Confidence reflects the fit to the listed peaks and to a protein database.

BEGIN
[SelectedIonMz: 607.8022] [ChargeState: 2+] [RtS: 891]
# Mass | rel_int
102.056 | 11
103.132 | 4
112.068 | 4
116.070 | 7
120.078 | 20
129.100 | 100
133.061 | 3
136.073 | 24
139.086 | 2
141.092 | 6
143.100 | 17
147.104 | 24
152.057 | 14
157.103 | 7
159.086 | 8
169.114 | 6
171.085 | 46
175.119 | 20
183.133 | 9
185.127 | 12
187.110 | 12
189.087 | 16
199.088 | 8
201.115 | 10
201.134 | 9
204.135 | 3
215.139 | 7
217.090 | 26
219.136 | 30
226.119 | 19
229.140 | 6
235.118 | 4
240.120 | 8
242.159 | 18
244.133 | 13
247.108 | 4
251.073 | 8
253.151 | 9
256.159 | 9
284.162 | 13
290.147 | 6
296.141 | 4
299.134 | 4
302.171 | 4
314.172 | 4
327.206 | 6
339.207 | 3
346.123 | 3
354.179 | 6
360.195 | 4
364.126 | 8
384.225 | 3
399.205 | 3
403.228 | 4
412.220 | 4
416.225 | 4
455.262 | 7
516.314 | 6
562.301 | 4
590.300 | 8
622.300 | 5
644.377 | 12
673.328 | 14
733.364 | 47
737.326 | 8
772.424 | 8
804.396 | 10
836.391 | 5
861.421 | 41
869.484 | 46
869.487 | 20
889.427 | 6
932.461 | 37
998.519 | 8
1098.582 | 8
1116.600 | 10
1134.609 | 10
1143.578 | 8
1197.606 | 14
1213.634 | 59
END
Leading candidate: SEEPQQLIDR, good, 90%
Elemental formula: C50H83N15O20; Theoretical neutral mass: 1213.5939 Da; Bonds covered: 8 of 9; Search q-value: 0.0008; Order not shown by the fragments: S1-E2
Marked peaks:
y1	175.12
y2	290.15
y3	403.23
y4	516.31
y5	644.38
y6	772.42
y7	869.48
y8	998.52
b3	346.12
y5-17^2	314.17
a2	189.09
imm. E	102.06

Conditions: Cleavage enzyme: trypsin.